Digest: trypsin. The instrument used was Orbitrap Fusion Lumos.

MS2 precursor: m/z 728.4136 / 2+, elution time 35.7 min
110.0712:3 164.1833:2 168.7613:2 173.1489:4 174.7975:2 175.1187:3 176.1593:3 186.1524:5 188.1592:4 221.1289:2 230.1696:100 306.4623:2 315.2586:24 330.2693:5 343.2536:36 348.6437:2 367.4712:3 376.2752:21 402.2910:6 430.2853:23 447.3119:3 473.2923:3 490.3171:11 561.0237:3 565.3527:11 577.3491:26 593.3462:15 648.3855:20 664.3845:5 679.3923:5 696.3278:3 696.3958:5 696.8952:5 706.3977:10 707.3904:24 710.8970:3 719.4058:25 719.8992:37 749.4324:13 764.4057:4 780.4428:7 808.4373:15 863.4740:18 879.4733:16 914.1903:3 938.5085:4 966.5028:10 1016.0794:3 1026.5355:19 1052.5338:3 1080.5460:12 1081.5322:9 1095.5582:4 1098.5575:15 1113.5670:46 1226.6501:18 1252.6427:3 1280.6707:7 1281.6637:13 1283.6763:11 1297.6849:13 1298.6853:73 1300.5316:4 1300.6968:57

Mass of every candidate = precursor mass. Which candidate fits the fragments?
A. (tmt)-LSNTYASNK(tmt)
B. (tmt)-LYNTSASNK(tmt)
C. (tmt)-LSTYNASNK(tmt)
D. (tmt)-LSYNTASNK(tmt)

Answer D: (tmt)-LSYNTASNK(tmt). Matched ions (b and y): 12 for A, 10 for B, 12 for C and 16 for D.

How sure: 0.99
Peaks accounted for: 230.1696 = tag ion, 315.2586 = a1, 343.2536 = b1, 376.2752 = y1, 402.2910 = a2, 430.2853 = b2, 473.2923 = y2-NH3, 490.3171 = y2, 565.3527 = a3, 577.3491 = y3, 593.3462 = b3, 648.3855 = y4, 679.3923 = a4, 707.3904 = b4, 719.4058 = precursor-H2O++, 719.8992 = precursor-NH3++, 749.4324 = y5, 780.4428 = a5, 808.4373 = b5, 863.4740 = y6, 879.4733 = b6, 938.5085 = a7, 966.5028 = b7, 1026.5355 = y7, 1080.5460 = b8, 1095.5582 = y8-H2O, 1113.5670 = y8